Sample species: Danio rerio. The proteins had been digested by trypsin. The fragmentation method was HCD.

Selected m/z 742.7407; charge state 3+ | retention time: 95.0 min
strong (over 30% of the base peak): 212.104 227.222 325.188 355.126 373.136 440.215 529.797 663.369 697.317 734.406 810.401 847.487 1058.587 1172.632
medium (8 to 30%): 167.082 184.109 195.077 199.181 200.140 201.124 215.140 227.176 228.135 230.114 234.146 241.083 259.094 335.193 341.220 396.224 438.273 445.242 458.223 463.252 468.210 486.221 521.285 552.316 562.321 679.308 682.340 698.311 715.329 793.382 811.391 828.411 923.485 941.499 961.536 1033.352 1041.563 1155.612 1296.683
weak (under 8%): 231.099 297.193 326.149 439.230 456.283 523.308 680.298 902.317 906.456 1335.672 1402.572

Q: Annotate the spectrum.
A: 184.109: NP-CO internal, 199.181: IL-CO internal, 200.140: NI-CO internal, 201.124: TV internal, 212.104: NP internal, 215.140: TI internal, 227.176: IL internal, 228.135: NI internal, 230.114: QT internal, 231.099: a2, 234.146: y2, 241.083: b2-H2O, 259.094: b2, 325.188: INP internal, 326.149: NPN internal, 335.193: y3, 341.220: LIN internal, 355.126: b3-H2O, 373.136: b3, 396.224: PNIA internal, 438.273: LINP internal, 439.230: INPN internal, 445.242: y4-H2O, 456.283: IQTI internal, 458.223: a4, 463.252: y4, 468.210: b4-H2O, 486.221: b4, 521.285: y10-NH3++, 529.797: y10++, 562.321: y5, 663.369: y6, 697.317: b6-H2O, 715.329: b6, 734.406: y7, 810.401: b7-H2O, 811.391: b7-NH3, 828.411: b7, 847.487: y8, 923.485: b8-H2O, 941.499: b8, 961.536: y9, 1041.563: y10-NH3, 1058.587: y10, 1155.612: y11-NH3, 1172.632: y11

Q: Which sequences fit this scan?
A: EENIQTILINPNIATVQTSK (secure, 99%)

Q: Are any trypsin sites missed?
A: It has none.

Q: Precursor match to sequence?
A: +4.5 ppm, based on a calculated m/z of 742.7374.

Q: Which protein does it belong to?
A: Multifunctional protein CAD (cad, A0A8M3AL15), residues 427 to 446.

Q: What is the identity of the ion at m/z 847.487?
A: Assignment for m/z 847.487: y8, i.e. the last 8 residues (IATVQTSK), charge 1+.